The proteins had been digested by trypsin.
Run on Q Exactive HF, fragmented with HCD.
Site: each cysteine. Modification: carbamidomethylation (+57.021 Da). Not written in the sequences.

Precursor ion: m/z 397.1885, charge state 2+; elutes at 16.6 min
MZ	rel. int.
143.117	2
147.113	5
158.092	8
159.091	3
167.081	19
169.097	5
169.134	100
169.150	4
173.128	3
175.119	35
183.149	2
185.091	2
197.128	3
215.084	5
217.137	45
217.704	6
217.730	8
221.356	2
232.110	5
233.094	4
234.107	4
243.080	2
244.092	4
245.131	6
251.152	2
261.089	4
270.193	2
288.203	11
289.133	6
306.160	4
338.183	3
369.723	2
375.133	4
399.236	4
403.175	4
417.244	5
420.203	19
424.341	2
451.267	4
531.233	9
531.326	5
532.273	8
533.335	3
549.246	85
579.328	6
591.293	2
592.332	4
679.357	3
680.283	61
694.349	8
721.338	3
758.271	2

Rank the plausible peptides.
MLEGGMR
Chance of being right: 85%

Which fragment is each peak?
158.092 y1-NH3, 175.119 y1, 217.137 a2, 244.092 EGG internal, 245.131 b2, 289.133 y2-NH3, 306.160 y2, 375.133 EGGM internal, 403.175 y4-NH3, 420.203 y4, 531.233 y5-H2O, 549.246 y5

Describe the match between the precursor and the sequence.
The calculated m/z is 397.1884, so the error is +0.3 ppm.